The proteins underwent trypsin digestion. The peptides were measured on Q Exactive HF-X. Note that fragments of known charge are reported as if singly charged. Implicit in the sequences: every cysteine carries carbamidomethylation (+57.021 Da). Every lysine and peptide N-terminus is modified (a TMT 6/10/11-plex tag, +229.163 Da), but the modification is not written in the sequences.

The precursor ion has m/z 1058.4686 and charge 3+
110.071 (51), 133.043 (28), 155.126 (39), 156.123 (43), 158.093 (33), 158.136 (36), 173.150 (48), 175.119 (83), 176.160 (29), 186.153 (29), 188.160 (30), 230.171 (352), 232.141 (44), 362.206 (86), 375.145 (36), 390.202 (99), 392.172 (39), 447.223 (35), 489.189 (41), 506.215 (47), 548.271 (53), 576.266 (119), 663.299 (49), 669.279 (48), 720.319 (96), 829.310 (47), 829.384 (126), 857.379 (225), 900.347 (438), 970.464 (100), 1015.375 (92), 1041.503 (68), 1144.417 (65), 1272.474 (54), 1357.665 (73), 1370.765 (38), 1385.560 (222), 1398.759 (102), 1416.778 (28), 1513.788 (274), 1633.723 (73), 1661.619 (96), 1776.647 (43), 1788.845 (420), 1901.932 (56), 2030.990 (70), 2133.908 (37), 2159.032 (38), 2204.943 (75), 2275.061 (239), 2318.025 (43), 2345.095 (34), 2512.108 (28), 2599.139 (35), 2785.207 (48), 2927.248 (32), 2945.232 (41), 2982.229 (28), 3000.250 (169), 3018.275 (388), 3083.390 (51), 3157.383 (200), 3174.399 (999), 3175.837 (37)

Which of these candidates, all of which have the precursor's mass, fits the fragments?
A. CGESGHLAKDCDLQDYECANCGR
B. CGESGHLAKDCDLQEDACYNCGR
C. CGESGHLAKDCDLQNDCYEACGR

B: CGESGHLAKDCDLQEDACYNCGR. The matched b and y ions number 19 for A, 25 for B and 18 for C.

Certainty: high, 99%
Identified fragments: imm(H) 110.071, imm(C(cam)) 133.043, y1-NH3 158.093, y1 175.119, whole tag 230.171, y2 232.141, a1 362.206, y3-NH3 375.145, b1 390.202, y3 392.172, b2 447.223, y4-NH3 489.189, y4 506.215, a3 548.271, b3 576.266, b4 663.299, y5 669.279, b5 720.319, y6 829.310, a6 829.384, b6 857.379, y7 900.347, b7 970.464, y8 1015.375, b8 1041.503, y9 1144.417, y10 1272.474, a9 1370.765, y11 1385.560, b9 1398.759, b10 1513.788, b12 1788.845, b13 1901.932, b15 2159.032, b17 2345.095